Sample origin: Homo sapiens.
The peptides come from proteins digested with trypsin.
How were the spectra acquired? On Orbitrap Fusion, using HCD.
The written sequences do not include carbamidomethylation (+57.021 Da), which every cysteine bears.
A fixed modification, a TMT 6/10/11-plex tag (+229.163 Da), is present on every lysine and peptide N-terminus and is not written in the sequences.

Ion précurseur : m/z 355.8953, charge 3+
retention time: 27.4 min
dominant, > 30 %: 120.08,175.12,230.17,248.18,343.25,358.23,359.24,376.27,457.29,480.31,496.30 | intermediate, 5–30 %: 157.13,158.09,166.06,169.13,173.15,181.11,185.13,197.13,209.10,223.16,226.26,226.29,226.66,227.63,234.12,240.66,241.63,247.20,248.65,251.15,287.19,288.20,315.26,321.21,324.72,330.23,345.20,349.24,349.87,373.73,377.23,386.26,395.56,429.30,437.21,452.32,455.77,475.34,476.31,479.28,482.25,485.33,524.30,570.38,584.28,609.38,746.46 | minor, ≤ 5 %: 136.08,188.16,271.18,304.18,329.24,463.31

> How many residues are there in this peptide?
Peptide length = 8 residues.

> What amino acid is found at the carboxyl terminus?
That is arginine (R).

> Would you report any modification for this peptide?
No, none.

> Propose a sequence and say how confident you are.
* GAVLHALR	secure

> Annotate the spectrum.
mz,ion
175.12,y(1)
288.20,y(2)
359.24,y(3)
496.30,y(4)
248.65,y(4)++
609.38,y(5)
287.19,b(1)
358.23,b(2)
457.29,b(3)
570.38,b(4)
158.09,y(1)-NH3
271.18,y(2)-NH3
479.28,y(4)-NH3
330.23,a(2)
429.30,a(3)
230.17,cleaved tag